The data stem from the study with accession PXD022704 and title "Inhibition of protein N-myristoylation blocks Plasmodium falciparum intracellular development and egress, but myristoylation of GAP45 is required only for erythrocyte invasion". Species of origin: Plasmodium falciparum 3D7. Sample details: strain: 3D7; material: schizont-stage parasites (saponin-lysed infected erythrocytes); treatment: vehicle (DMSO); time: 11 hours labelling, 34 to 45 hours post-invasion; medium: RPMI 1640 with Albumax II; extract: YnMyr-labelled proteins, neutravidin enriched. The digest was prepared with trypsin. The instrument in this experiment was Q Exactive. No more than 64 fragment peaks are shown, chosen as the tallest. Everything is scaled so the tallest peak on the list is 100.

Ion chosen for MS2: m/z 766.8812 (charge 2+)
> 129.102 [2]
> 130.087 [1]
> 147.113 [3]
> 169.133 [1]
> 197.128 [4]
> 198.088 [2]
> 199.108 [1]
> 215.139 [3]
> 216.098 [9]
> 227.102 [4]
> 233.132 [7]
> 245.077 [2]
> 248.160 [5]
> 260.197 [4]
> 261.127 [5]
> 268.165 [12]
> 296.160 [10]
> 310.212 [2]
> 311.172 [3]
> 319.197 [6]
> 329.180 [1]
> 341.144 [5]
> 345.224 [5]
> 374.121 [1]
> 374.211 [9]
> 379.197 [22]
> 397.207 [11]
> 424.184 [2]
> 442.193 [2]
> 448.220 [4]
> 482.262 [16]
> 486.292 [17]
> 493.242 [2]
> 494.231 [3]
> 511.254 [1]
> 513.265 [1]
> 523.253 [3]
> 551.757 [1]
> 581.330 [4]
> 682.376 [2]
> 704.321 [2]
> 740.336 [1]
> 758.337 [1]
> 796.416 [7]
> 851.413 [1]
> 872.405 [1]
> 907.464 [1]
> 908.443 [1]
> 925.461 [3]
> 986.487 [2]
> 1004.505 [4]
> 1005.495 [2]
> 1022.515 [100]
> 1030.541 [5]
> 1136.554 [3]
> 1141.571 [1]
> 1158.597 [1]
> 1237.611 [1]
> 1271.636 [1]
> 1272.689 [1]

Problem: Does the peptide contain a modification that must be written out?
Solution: Yes, the peptide carries cyclisation to pyroglutamate on the N-terminus.

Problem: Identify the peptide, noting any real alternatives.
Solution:
- [-17.0265]-QAITNPENTVYATK, secure

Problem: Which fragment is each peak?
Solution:
147.113,y1+
248.160,y2+
319.197,y3+
482.262,y4+
581.330,y5+
682.376,y6+
796.416,y7+
925.461,y8+
1022.515,y9+
1136.554,y10+
1237.611,y11+
296.160,b3+
397.207,b4+
511.254,b5+
129.102,y1-H2O+
130.087,y1-NH3+
908.443,y8-NH3+
1004.505,y9-H2O+
1005.495,y9-NH3+
379.197,b4-H2O+
493.242,b5-H2O+
268.165,a3+
197.128,internal-IT-H2O
198.088,internal-TN-H2O
199.108,internal-PE-CO
215.139,internal-IT
216.098,internal-TN
227.102,internal-PE
311.172,internal-ITN-H2O
329.180,internal-ITN
341.144,internal-NPE
442.193,internal-TNPE
704.321,internal-PENTVY

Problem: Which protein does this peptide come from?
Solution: Heat shock protein 70 (PF3D7_1134000, Q8II24), residues 96 to 109.

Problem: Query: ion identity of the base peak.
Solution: m/z 1022.515: y9+, the last 9 residues (PENTVYATK), charge 1+.